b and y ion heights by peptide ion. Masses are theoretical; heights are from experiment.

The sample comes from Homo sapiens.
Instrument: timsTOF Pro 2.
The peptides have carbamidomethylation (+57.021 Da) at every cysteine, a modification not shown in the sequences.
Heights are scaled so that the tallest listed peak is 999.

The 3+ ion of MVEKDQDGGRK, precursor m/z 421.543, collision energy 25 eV
• 330.675[401] [y6^2+]
• 366.173[585] [b6^2+]
• 388.188[444] [y7^2+]
• 417.257[973] [y4]
• 452.236[999] [y8^2+]
• 516.757[423] [y9^2+]
• 532.284[418] [y5]
• 566.291[521] [y10^2+]
• 603.281[162] [b5]
• 660.342[427] [y6]
• 775.369[858] [y7]
• 846.366[115] [b7]
• 903.464[175] [y8]
• 1032.507[256] [y9]

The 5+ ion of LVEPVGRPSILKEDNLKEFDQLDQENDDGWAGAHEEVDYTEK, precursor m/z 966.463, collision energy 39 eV
• 342.202[669] [b3]
• 540.266[697] [y4]
• 575.257[770] [y9^2+]
• 610.775[394] [y10^2+]
• 639.286[504] [y11^2+]
• 655.293[211] [y5]
• 674.804[641] [y12^2+]
• 709.922[999] [b13^2+]
• 767.435[806] [b14^2+]
• 796.355[367] [y14^2+]
• 853.868[742] [y15^2+]
• 911.382[513] [y16^2+]
• 935.531[376] [b9]
• 945.046[440] [b17^2+]
• 968.403[504] [y17^2+]
• 1032.925[275] [y18^2+]
• 1048.615[394] [b10]
• 1140.615[339] [b20^2+]
• 1154.467[605] [y20^2+]
• 1204.645[550] [b21^2+]
• 1261.187[220] [b22^2+]
• 1348.602[211] [y12]

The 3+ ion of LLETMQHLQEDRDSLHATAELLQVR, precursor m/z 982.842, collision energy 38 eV
• 356.218[902] [b3]
• 669.380[999] [y12^2+]
• 716.365[234] [b6]
• 747.872[516] [b12^2+]
• 757.457[185] [y6]
• 804.944[338] [y14^2+]
• 828.494[532] [y7]
• 926.979[548] [y16^2+]
• 929.541[878] [y8]
• 973.973[758] [b16^2+]
• 1000.579[201] [y9]
• 1009.492[403] [b17^2+]
• 1116.080[395] [y19^2+]
• 1180.109[475] [y20^2+]
• 1296.153[419] [y22^2+]
• 1337.754[306] [y12]
• 1360.675[370] [y23^2+]

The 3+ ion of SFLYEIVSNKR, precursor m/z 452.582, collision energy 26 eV
• 235.108[216] [b2]
• 302.182[272] [y5^2+]
• 417.257[189] [y3]
• 423.246[285] [y7^2+]
• 504.289[651] [y4]
• 504.777[335] [y8^2+]
• 511.255[133] [b4]
• 561.319[332] [y9^2+]
• 603.357[773] [y5]
• 640.298[378] [b5]
• 716.441[999] [y6]
• 845.484[601] [y7]
• 1008.547[305] [y8]

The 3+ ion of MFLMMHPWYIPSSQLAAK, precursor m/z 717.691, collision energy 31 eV
• 279.116[285] [b2]
• 289.187[316] [y3]
• 392.200[197] [b3]
• 401.227[797] [y8^2+]
• 523.241[228] [b4]
• 530.330[191] [y5]
• 537.740[223] [b8^2+]
• 617.362[336] [y6]
• 654.281[274] [b5]
• 680.867[424] [y12^2+]
• 704.394[191] [y7]
• 749.396[424] [y13^2+]
• 791.340[295] [b6]
• 801.446[999] [y8]
• 880.437[368] [y15^2+]
• 888.393[62] [b7]
• 914.531[300] [y9]
• 936.979[699] [y16^2+]
• 1010.513[404] [y17^2+]
• 1074.472[456] [b8]
• 1077.594[171] [y10]
• 1237.536[362] [b9]
• 1350.620[47] [b10]
• 1360.726[93] [y12]

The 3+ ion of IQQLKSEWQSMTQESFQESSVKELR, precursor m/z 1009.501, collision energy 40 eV
• 370.208[300] [b3]
• 417.246[405] [y3]
• 483.293[999] [b4]
• 538.291[908] [y9^2+]
• 611.388[444] [b5]
• 614.820[464] [b10^2+]
• 644.409[875] [y5]
• 655.341[633] [y11^2+]
• 680.340[561] [b11^2+]
• 698.420[346] [b6]
• 731.441[731] [y6]
• 818.473[320] [y7]
• 827.462[255] [b7]
• 834.415[202] [y14^2+]
• 899.936[940] [y15^2+]
• 947.516[313] [y8]
• 1007.481[444] [y17^2+]
• 1013.541[438] [b8]
• 1075.574[300] [y9]
• 1100.521[333] [y18^2+]
• 1141.600[287] [b9]
• 1165.042[379] [y19^2+]
• 1208.558[340] [y20^2+]
• 1228.632[333] [b10]
• 1329.147[170] [y22^2+]
• 1359.673[131] [b11]
• 1393.177[327] [y23^2+]
• 1426.692[444] [b24^2+]
• 1438.717[274] [y12]

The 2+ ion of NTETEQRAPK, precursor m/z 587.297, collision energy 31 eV
• 244.166[530] [y2]
• 345.140[419] [b3]
• 446.188[197] [b4]
• 471.304[549] [y4]
• 575.231[500] [b5]
• 599.362[999] [y5]
• 728.405[370] [y6]
• 829.453[358] [y7]
• 859.390[358] [b7]
• 930.428[493] [b8]
• 958.495[401] [y8]